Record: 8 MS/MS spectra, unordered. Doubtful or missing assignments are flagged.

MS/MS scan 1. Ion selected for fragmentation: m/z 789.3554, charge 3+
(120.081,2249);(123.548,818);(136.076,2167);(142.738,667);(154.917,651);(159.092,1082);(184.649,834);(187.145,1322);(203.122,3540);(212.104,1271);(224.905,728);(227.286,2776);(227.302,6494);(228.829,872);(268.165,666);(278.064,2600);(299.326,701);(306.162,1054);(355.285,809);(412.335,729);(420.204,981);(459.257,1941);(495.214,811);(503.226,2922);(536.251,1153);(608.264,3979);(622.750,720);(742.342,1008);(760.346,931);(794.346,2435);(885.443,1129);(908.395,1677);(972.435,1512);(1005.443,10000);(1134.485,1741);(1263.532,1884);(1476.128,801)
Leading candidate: MVDEATLETLEEPNWGMNMR
Conf.: 90%
Marked peaks: Imm-W at 159.092; a2+ at 203.122; int(PN) at 212.104; y2+ at 306.162; y3+ at 420.204; y8++ at 503.226; y5+ at 608.264; b7-H2O+ at 742.342; y6+ at 794.346; y7+ at 908.395; b9-H2O+ at 972.435; y8+ at 1005.443; y9+ at 1134.485; y10+ at 1263.532

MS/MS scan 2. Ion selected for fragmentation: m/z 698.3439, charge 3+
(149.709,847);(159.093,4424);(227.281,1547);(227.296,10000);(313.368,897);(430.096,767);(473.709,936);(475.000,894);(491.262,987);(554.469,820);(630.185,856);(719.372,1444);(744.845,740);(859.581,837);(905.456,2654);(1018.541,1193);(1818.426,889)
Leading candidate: AQSASMAEIWLWEVGTWK
Conf.: 60%
Runners-up: anything else - 40%
Marked peaks: Imm-W at 159.093; y4+ at 491.262; y6+ at 719.372; y7+ at 905.456; y8+ at 1018.541

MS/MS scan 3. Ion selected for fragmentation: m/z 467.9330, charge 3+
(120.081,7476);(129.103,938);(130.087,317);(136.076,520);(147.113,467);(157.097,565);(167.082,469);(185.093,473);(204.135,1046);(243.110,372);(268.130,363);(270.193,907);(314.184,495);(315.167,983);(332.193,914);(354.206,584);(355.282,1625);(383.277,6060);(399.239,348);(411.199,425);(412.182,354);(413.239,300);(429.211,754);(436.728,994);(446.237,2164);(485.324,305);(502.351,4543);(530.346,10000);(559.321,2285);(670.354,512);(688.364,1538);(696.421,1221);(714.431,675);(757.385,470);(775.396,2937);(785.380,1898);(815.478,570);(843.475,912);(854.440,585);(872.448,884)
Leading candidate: RLLFPSELNQGK
Conf.: 99%
Marked peaks: Imm-F at 120.081; y1-H2O+ at 129.103; y1-NH3+ at 130.087; y1+ at 147.113; int(PS-CO) at 157.097; int(PS-H2O) at 167.082; int(PS) at 185.093; y2+ at 204.135; int(NQ) at 243.110; b2+ at 270.193; y3-H2O+ at 314.184; y3-NH3+ at 315.167; y3+ at 332.193; a3+ at 355.282; b3+ at 383.277; b7-H2O++ at 413.239; y4-NH3+ at 429.211; y8++ at 436.728; y4+ at 446.237; a4+ at 502.351; b4+ at 530.346; y5+ at 559.321; y6-H2O+ at 670.354; y6+ at 688.364; b6-H2O+ at 696.421; b6+ at 714.431; y7-H2O+ at 757.385; y7+ at 775.396; a7+ at 815.478; b7+ at 843.475; y8-H2O+ at 854.440; y8+ at 872.448

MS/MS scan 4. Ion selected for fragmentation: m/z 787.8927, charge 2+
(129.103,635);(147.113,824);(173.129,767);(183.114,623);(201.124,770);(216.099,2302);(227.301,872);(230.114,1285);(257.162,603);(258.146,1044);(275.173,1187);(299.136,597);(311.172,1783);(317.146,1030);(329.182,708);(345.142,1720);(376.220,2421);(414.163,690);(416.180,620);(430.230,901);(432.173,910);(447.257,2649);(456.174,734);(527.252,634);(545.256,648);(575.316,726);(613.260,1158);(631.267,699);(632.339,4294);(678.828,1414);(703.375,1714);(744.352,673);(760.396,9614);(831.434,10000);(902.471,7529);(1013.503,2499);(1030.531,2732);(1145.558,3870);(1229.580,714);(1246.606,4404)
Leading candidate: ISQTDQAAGAGQATQK
Conf.: 99%
Marked peaks: y1-H2O+ at 129.103; y1+ at 147.113; a2+ at 173.129; b2-H2O+ at 183.114; b2+ at 201.124; int(SQ) at 216.099; int(QT) at 230.114; y2-H2O+ at 257.162; y2-NH3+ at 258.146; y2+ at 275.173; int(SQT-H2O) at 299.136; b3-H2O+ at 311.172; int(SQT) at 317.146; b3+ at 329.182; int(QTD) at 345.142; y3+ at 376.220; int(TDQA) at 416.180; b4+ at 430.230; int(SQTD) at 432.173; y4+ at 447.257; b5-H2O+ at 527.252; b5+ at 545.256; y5+ at 575.316; y6+ at 632.339; y14-H2O++ at 678.828; y7+ at 703.375; b7+ at 744.352; y8+ at 760.396; y9+ at 831.434; y10+ at 902.471; y11-NH3+ at 1013.503; y11+ at 1030.531; y12+ at 1145.558; y13-NH3+ at 1229.580; y13+ at 1246.606

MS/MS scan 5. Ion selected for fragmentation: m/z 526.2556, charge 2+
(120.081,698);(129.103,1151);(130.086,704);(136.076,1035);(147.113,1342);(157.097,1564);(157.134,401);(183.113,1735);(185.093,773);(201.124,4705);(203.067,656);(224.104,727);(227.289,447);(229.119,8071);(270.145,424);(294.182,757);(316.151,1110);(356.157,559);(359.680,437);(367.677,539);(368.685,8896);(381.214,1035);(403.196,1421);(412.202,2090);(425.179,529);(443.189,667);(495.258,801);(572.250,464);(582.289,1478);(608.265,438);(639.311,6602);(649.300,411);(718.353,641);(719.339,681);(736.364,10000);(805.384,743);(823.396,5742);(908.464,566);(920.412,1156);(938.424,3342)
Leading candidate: LDSPGSNSFK
Conf.: 99%
Marked peaks: Imm-F at 120.081; y1-H2O+ at 129.103; y1-NH3+ at 130.086; y1+ at 147.113; int(SP-CO) at 157.097; int(SP) at 185.093; a2+ at 201.124; int(DS) at 203.067; b2+ at 229.119; y2+ at 294.182; b3+ at 316.151; int(PGSN) at 356.157; y7-H2O++ at 359.680; y7++ at 368.685; y3+ at 381.214; y8-H2O++ at 403.196; y8++ at 412.202; int(PGSNS) at 443.189; y4+ at 495.258; y5+ at 582.289; y6+ at 639.311; y7-H2O+ at 718.353; y7-NH3+ at 719.339; y7+ at 736.364; y8-H2O+ at 805.384; y8+ at 823.396; y9-H2O+ at 920.412; y9+ at 938.424

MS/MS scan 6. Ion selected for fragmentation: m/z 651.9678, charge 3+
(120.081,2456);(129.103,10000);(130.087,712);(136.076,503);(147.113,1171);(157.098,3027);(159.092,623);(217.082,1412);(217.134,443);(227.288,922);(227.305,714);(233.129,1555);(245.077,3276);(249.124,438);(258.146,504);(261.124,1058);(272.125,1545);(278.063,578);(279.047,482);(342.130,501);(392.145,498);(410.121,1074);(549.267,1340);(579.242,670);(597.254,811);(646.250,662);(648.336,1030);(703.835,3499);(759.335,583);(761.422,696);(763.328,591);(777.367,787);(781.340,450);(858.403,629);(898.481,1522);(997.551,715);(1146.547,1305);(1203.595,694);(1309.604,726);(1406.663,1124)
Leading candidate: GVDEFPYC[Methylthio]VHLVSWEK
Conf.: 99%
Marked peaks: Imm-F at 120.081; a2+ at 129.103; y1-NH3+ at 130.087; Imm-Y at 136.076; y1+ at 147.113; b2+ at 157.098; Imm-W at 159.092; int(DE-CO) at 217.082; int(PY-CO) at 233.129; int(DE) at 245.077; y2-H2O+ at 258.146; int(PY) at 261.124; b3+ at 272.125; int(DEF) at 392.145; int(PYC[Methylthio]) at 410.121; y4+ at 549.267; int(PYC[Methylthio]VH) at 646.250; y5+ at 648.336; y11++ at 703.835; int(PYC[Methylthio]VHL) at 759.335; y6+ at 761.422; y12++ at 777.367; y7+ at 898.481; y8+ at 997.551; y9+ at 1146.547; y10+ at 1309.604; y11+ at 1406.663

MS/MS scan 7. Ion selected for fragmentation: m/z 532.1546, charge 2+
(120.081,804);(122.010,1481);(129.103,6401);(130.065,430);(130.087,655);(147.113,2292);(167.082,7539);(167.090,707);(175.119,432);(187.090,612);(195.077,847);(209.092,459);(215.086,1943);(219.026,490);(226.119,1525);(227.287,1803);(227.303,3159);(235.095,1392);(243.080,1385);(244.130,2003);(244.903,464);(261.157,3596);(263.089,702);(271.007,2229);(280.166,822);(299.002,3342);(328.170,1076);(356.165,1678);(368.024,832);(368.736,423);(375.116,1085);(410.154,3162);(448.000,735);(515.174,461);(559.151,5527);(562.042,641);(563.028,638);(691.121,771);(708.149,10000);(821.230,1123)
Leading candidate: [Gln->pyro-Glu]-QMIC[Methylthio]C[Methylthio]C[Methylthio]NK
Conf.: 99%
Marked peaks: y1-H2O+ at 129.103; y1-NH3+ at 130.087; y1+ at 147.113; a2+ at 215.086; int(IC[Methylthio]-CO) at 235.095; b2+ at 243.080; y2-NH3+ at 244.130; y2+ at 261.157; int(IC[Methylthio]) at 263.089; int(C[Methylthio]C[Methylthio]-CO) at 271.007; int(C[Methylthio]C[Methylthio]) at 299.002; a3+ at 328.170; b3+ at 356.165; y3+ at 410.154; int(C[Methylthio]C[Methylthio]C[Methylthio]) at 448.000; y4+ at 559.151; int(C[Methylthio]C[Methylthio]C[Methylthio]N) at 562.042; y5-NH3+ at 691.121; y5+ at 708.149; y6+ at 821.230

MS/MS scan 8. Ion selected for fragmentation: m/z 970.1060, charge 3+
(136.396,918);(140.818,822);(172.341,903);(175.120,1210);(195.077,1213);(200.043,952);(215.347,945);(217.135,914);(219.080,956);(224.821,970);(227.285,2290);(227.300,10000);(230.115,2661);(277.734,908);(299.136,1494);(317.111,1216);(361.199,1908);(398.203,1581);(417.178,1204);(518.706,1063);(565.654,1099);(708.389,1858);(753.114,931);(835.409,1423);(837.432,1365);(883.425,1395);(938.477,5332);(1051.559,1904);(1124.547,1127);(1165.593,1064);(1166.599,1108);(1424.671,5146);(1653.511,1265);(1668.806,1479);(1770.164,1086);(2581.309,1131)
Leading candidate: TQSVSGYSNDSNPFGDSNLTETFVWR
Conf.: 90%
Marked peaks: y1+ at 175.120; b2+ at 230.115; b3-H2O+ at 299.136; int(SND) at 317.111; y2+ at 361.199; b4-H2O+ at 398.203; int(PFGD) at 417.178; y5+ at 708.389; y6+ at 837.432; y15-NH3++ at 883.425; y7+ at 938.477; y8+ at 1051.559; y9+ at 1165.593; y9+ iso1 at 1166.599; y12+ at 1424.671; y14+ at 1668.806

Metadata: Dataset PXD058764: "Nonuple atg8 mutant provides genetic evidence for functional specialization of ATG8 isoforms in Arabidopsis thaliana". Sample source (organism): Arabidopsis thaliana. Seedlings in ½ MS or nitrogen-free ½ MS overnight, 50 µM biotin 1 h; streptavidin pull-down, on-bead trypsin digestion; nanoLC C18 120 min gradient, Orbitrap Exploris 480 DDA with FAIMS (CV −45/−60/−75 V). Experimental condition: strain: Col-0; material: seedlings, 7-day-old; extract: streptavidin pull-down of biotinylated proteins, on-bead trypsin digest. Proteolysis was carried out with trypsin. Acquisition details: instrument Orbitrap Exploris 480, fragmentation HCD.